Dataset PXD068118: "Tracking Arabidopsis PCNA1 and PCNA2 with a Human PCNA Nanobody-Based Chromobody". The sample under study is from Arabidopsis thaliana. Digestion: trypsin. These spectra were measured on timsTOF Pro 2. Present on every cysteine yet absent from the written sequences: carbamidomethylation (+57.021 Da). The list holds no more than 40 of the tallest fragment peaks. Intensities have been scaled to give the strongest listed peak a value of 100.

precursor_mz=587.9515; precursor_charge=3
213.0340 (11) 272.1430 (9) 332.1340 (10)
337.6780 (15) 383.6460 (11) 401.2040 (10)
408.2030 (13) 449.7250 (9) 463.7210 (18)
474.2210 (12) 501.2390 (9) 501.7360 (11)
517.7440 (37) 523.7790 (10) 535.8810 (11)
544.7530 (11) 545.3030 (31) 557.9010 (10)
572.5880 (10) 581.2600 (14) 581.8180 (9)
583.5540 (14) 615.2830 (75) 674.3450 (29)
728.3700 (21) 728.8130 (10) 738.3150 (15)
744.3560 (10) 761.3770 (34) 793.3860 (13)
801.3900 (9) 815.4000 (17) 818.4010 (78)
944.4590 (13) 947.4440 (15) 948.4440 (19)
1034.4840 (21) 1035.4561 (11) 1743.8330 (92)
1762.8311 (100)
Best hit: LN(deam)EALCLAN(deam)SLEEQR
Posterior probability: 0.40
Close rivals: anything else 0.60
Fragment annotation: [(337.6780, "y5 2+"), (474.2210, "y8 2+"), (674.3450, "y5"), (744.3560, "y6-NH3"), (761.3770, "y6"), (815.4000, "b7"), (947.4440, "y8")]